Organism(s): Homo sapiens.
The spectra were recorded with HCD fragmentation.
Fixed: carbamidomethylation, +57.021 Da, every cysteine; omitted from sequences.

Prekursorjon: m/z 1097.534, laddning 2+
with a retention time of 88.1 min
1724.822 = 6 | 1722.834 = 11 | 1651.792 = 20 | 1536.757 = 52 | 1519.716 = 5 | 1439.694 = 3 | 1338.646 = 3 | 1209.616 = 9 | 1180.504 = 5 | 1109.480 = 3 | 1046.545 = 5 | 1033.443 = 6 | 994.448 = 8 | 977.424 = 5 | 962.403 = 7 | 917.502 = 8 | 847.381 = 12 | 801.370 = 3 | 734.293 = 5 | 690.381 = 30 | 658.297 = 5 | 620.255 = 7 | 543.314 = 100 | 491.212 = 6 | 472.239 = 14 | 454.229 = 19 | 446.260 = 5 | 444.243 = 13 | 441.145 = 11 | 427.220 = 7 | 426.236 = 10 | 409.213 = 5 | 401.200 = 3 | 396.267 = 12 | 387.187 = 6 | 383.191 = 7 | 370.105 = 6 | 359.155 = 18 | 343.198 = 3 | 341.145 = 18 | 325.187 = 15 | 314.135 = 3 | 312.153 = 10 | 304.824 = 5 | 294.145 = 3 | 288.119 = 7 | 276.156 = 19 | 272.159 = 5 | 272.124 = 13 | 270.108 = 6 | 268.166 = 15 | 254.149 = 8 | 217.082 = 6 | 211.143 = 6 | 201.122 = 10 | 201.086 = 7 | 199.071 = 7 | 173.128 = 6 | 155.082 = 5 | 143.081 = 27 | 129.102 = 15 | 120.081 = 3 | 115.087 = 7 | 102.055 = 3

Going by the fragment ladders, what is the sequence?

Precursor (2+) at m/z 1097.534: neutral mass 2193.053 Da.

y ladder from the C-terminus, baseline water + proton = 19.018:
y2 276.156: +257.138 = tentatively E + K, or R + T, order unknown
y4 446.260: +170.104 = tentatively A + V, or G + L/I, order unknown
y5 543.314: +97.054 = P
y6 690.381: +147.067 = F
y8 917.502: +227.121 = tentatively A + R, or L/I + N, or Q + V, order unknown
y9 1046.545: +129.043 = E
y10 1209.616: +163.071 = Y
y11 1338.646: +129.030 = E
y12 1439.694: +101.048 = T
y13 1536.757: +97.063 = P
y14 1651.792: +115.035 = D
y15 1722.834: +71.042 = A
From the last y ion to the intact peptide (MH+): 471.23 = unidentified residues

We read the b series from the N-terminus, starting from a proton (1.007):
b2 143.081: +142.074 = a mass that would fit A + A
b3 272.124: +129.043 = E
b4 359.155: +87.031 = S
b5 472.239: +113.084 = L/I
b7 658.297: +186.058 = tentatively A + D, or E + G, order unknown

That gives [142.074]ESLADPTEYE[227.121]FP[170.104][257.138]; these steps do not settle the rest. L is written for L/I.

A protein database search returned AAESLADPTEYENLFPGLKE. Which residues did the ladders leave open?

AA weighs 142.074, for the gap of 142.074.
NL weighs 227.127, for the gap of 227.121.
GL weighs 170.106, for the gap of 170.104.
KE weighs 257.138, for the gap of 257.138.
Its calculated mass is 2193.048 Da, and the precursor gives 2193.053.

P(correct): 0.99
Fragment annotation: {"immonium E": 102.055, "a2": 115.087, "immonium F": 120.081, "b2": 143.081, "int. PG": 155.082, "int. SL-CO": 173.128, "int. ES-H2O": 199.071, "int. AE": 201.086, "int. SL": 201.122, "int. ES": 217.082, "int. SLA-H2O": 254.149, "int. PGL": 268.166, "int. AES-H2O": 270.108, "b3": 272.124, "int. SLA": 272.159, "y2": 276.156, "int. AES": 288.119, "int. DPT": 314.135, "b4-H2O": 341.145, "b4": 359.155, "int. SLAD": 387.187, "int. AESL": 401.200, "a5": 444.243, "y4": 446.260, "b5-H2O": 454.229, "b5": 472.239, "int. PTEY": 491.212, "y5": 543.314, "int. PTEYE": 620.255, "b7": 658.297, "y6": 690.381, "int. PTEYEN": 734.293, "y8": 917.502, "y9": 1046.545, "y10": 1209.616, "y11": 1338.646, "y12": 1439.694, "y13-NH3": 1519.716, "y13": 1536.757, "y14": 1651.792, "y15": 1722.834}